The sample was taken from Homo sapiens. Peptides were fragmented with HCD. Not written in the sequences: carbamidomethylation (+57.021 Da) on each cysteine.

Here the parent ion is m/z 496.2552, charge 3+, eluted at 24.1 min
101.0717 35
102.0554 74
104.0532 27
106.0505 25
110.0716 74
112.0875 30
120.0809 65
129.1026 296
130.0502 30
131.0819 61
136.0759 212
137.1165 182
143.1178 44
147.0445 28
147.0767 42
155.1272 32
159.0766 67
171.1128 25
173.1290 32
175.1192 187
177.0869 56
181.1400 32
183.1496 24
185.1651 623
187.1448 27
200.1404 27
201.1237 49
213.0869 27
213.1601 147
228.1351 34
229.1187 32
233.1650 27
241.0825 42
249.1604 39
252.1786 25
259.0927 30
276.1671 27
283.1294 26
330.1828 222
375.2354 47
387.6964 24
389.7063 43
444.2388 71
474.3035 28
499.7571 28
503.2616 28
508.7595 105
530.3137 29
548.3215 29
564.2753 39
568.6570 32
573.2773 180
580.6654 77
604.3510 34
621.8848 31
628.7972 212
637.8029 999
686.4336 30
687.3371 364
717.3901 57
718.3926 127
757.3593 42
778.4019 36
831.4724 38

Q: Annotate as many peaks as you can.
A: y1+ +R 175.12; y4+ +AQE 503.26; y5++ +R 330.18; y6++ +D 387.70; y7++ +L 444.24; y8++ +E 508.76; y9++ +E 573.28; y10++ +E 637.80; y11++ +V 687.34; b2+ +LV 213.16; y6-NH3+ 757.36; y8-H2O++ 499.76; y9-H2O++ 564.28; y10-H2O++ 628.80; a2+ 185.17; int(VE-CO) 201.12; int(VE) 229.12; int(EE-H2O) 241.08; int(EE) 259.09; imm. Q 101.07; imm. E 102.06; imm. R-NH3 112.09

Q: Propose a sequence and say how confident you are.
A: LVEEELDRAQER
Estimated probability: 0.99
Competing matches: nothing close

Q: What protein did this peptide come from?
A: Tropomyosin beta chain (TPM2, P07951), residues 94 to 105; number of other genes with the same peptide: 3.

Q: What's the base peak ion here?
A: The ion at m/z 637.8029 is y10++, corresponding to the last 10 residues (EEELDRAQER), charge 2+.

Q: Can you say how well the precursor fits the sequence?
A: The error is +1.0 ppm, given a calculated m/z of 496.2547.